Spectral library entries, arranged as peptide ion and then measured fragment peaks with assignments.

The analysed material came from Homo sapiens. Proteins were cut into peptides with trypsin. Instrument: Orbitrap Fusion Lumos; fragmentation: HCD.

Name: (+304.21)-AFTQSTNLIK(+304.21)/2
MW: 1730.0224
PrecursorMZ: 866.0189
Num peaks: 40
178.402 56
178.408 999
230.170 75
233.180 29
305.214 71 whole tag
348.255 35 a(1)+
376.251 165 b(1)+
451.320 303 y(1)+
523.319 105 b(2)+
564.403 122 y(2)+
569.259 38
624.366 52 b(3)+
677.488 45 y(3)+
752.425 57 b(4)+
791.530 43 y(4)+
812.897 49
834.430 49
839.453 37 b(5)+
857.503 86 precursor-NH3++
893.580 36
941.509 38
979.607 51 y(6)+
980.610 58 y(6)+ 13C
1054.546 64 b(7)+
1055.548 108
1108.671 31
1167.630 76 b(8)+
1168.632 166
1209.718 41
1280.714 37 b(9)+
1281.717 174
1356.785 53
1427.824 39
1553.873 29
1558.882 32
1569.903 54
1570.895 160
1574.902 79
1575.906 115
1576.910 147
Conf.: 0.99

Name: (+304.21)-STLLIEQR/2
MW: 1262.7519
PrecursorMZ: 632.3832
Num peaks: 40
158.092 53 y(1)-NH3+
175.119 279 y(1)+
178.402 53
178.409 582
230.170 115
233.180 52
268.140 49
286.151 119 y(2)-NH3+
303.177 732 y(2)+
305.214 73 whole tag
380.156 50
392.246 67 b(1)+
404.283 53
432.220 47 y(3)+
451.320 70
493.294 83 b(2)+
606.378 263 b(3)+
623.376 59 precursor-H2O++
719.462 526 b(4)+
832.546 218 b(5)+
860.470 62
872.519 95 y(7)+
959.549 86
961.588 271 b(6)+
1031.585 72
1034.592 120
1085.597 107
1089.616 61
1090.615 76
1091.616 78
1101.623 271
1102.620 822
1103.620 999
1106.630 638
1107.634 704
1108.637 991
1131.616 58
1133.623 61
1135.629 60
1137.637 54
Conf.: 0.99

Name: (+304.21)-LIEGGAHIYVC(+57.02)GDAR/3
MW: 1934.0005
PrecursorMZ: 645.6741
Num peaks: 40
110.071 688 imm. H
175.119 93 y(1)+
178.402 45
178.409 374
223.155 90 int. HI-CO
246.156 771 y(2)+
251.150 43 int. HI
333.086 64 int. C(+57.02)GD
369.262 40
418.204 36 y(4)+
418.298 156 b(1)+
451.320 50
477.788 311
491.786 693 b(7)++
522.857 80
531.383 139 b(2)+
534.330 49
545.758 47 y(9)++
548.328 152 b(8)++
553.334 160
561.208 44 y(5)-NH3+
578.235 168 y(5)+
579.398 61
629.859 102 b(9)++
636.914 50
660.426 109 b(3)+
677.303 267 y(6)+
737.517 63
774.468 317 b(5)+
817.510 179 a(6)+
840.366 944 y(7)+
844.502 40
845.437 45 b(13)++
845.505 999 b(6)+
953.449 514 y(8)+
982.564 66 b(7)+
1090.508 86 y(9)+
1275.587 89 y(12)+
1404.631 77 y(13)+
1517.714 46 y(14)+
Conf.: 0.99

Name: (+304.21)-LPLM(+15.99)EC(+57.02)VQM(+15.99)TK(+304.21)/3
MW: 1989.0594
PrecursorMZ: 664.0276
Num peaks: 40
178.404 226
178.411 142
230.170 45
232.111 92
258.179 45
259.074 100 int. M(+15.99)E-H2O
277.085 138 int. M(+15.99)E
305.214 82 whole tag
346.106 88
358.179 117 int. PLM(+15.99)
388.239 332
388.288 49
390.303 111 a(1)+
405.229 135 y(4)-H2O++
418.298 999 b(1)+
420.761 65
451.320 385 y(1)+
452.760 89
455.272 70
487.221 67 int. PLM(+15.99)E
487.272 74
515.351 44 b(2)+
534.357 82 y(2)-H2O+
552.368 486 y(2)+
600.440 66 a(3)+
628.435 834 b(3)+
635.405 250 y(3)-CH4SO+
699.403 276 y(3)+
711.472 58 b(4)-CH4SO+
745.452 48
746.438 171
763.463 168 y(4)-CH4SO+
775.471 204 b(4)+
810.436 113 y(4)-NH3+
827.461 149 y(4)+
840.515 61 b(5)-CH4SO+
862.532 51 y(5)-CH4SO+
904.513 199 b(5)+
973.536 99
1064.543 94 b(6)+
Conf.: 0.99

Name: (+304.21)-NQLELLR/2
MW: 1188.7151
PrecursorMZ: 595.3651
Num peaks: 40
158.092 43 y(1)-NH3+
175.119 402 y(1)+
178.406 215
230.170 55
271.177 88 y(2)-NH3+
288.203 38 y(2)+
330.704 26
384.260 39 y(3)-NH3+
395.225 38
401.287 208 y(3)+
419.258 63 b(1)+
530.330 35 y(4)+
547.317 195 b(2)+
586.852 69 precursor-NH3++
643.414 40 y(5)+
660.401 129 b(3)+
761.448 38 a(4)+
771.472 57 y(6)+
789.443 426 b(4)+
868.489 35
874.533 33 a(5)+
885.513 49
902.527 261 b(5)+
957.549 50
960.559 105
1011.561 98
1014.570 45
1015.607 55 b(6)+
1016.578 59
1017.580 100
1027.589 198
1028.586 790
1029.585 999
1032.596 536
1033.600 646
1034.604 909
1056.581 49
1057.581 59
1058.585 64
1061.594 60
Conf.: 0.99

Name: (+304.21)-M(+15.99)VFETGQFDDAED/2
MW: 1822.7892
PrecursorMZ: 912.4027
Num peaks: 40
120.081 519 imm. F
159.076 172 int. TG
173.092 130 int. AE-CO
178.407 999
186.087 105 int. GQ
201.087 167 int. AE
227.066 94
231.061 106 int. DD
245.077 491 y(2)-H2O+
263.102 93 int. FD
287.135 196 int. TGQ
302.098 89 int. DDA
316.114 108 y(3)-H2O+
378.129 313 int. FDD
388.252 106
452.250 390 b(1)+
455.737 78
464.742 84
484.749 82
487.320 144 b(2)-CH4SO+
523.324 100 a(2)+
548.277 77
551.319 551 b(2)+
634.388 174 b(3)-CH4SO+
670.393 81 a(3)+
698.387 439 b(3)+
763.431 279 b(4)-CH4SO+
827.430 610 b(4)+
864.479 106 b(5)-CH4SO+
865.481 116 b(5)-CH4SO+ 13C
928.478 258 b(5)+
985.499 148 b(6)+
986.501 173 b(6)+ 13C
1003.527 82
1049.558 188 b(7)-CH4SO+
1050.561 199 b(7)-CH4SO+ 13C
1113.556 247 b(7)+
1114.559 420
1312.655 79
1427.685 94
Conf.: 0.99